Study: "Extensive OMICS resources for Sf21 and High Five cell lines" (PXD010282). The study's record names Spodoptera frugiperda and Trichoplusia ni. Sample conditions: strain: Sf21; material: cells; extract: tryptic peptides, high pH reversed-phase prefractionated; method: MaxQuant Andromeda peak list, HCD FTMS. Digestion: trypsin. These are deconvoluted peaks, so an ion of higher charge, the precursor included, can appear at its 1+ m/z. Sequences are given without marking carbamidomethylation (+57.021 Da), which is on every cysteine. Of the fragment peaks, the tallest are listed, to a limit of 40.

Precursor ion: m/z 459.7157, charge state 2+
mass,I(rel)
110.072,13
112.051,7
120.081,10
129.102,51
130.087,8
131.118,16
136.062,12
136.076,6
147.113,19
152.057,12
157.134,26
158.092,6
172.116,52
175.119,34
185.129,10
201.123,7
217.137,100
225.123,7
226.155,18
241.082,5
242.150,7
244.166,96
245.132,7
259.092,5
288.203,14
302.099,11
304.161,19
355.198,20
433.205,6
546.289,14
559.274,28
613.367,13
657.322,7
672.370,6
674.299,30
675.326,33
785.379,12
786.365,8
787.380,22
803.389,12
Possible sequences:
  MLDGEEPK: 0.99
Modifications: none
Formula: C38H63N9O15S
Monoisotopic mass: 917.4164 Da
Precursor mass error: +0.4 ppm
Explained intensity: 53%
Precursor neutral mass: 917.417 Da
Order not shown by the fragments: G4-E6
Fragment assignments:
129.102: y1-H2O
130.087: y1-NH3
147.113: y1
217.137: a2
226.155: y2-H2O
241.082: internal EE-H2O
244.166: y2
245.132: b2
259.092: internal EE
302.099: internal DGE
355.198: y3-H2O
559.274: y5
674.299: y6
787.380: y7